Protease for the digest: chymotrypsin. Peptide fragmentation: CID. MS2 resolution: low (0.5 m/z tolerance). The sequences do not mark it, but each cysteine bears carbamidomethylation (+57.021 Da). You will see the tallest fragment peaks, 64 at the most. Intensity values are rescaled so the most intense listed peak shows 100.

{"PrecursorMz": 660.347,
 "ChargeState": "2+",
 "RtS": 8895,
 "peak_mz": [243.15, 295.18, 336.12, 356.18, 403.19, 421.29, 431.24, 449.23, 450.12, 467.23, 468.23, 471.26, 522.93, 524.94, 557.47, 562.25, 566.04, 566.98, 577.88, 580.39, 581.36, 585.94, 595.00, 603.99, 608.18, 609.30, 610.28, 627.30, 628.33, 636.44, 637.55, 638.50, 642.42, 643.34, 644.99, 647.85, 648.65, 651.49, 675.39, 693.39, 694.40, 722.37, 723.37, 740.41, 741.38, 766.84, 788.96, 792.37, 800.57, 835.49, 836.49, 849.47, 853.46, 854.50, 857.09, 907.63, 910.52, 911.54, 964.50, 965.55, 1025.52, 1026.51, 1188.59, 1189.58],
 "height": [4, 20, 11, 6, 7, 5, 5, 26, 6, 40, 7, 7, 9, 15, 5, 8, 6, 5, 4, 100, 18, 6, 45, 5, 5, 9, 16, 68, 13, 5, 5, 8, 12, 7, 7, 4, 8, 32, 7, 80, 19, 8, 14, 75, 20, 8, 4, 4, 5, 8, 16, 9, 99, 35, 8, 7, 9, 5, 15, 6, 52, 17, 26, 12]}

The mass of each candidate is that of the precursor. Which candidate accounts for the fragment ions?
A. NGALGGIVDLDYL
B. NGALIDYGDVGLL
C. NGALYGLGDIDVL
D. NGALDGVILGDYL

Answer: D, NGALDGVILGDYL. Looking at matched b and y ions, we get 10 for A, 4 for B, 4 for C and 16 for D.

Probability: 99%
Assignments: 243.15: b3+; 295.18: y2+; 356.18: b4+; 449.23: y4-H2O+; 450.12: y4-H2O+ iso1; 467.23: y4+; 468.23: y4+ iso1; 471.26: b5+; 562.25: y5-H2O+; 580.39: y5+; 581.36: y5+ iso1; 609.30: b7-H2O+; 610.28: b7-NH3+; 627.30: b7+; 628.33: b7+ iso1; 651.49: parent-H2O++; 675.39: y6-H2O+; 693.39: y6+; 694.40: y6+ iso1; 722.37: b8-H2O+; 723.37: b8-NH3+; 740.41: b8+; 741.38: b8+ iso1; 792.37: y7+; 835.49: b9-H2O+; 836.49: b9-NH3+; 849.47: y8+; 853.46: b9+; 854.50: b9+ iso1; 910.52: b10+; 911.54: b10+ iso1; 964.50: y9+; 965.55: y9+ iso1; 1025.52: b11+; 1026.51: b11+ iso1; 1188.59: b12+; 1189.58: b12+ iso1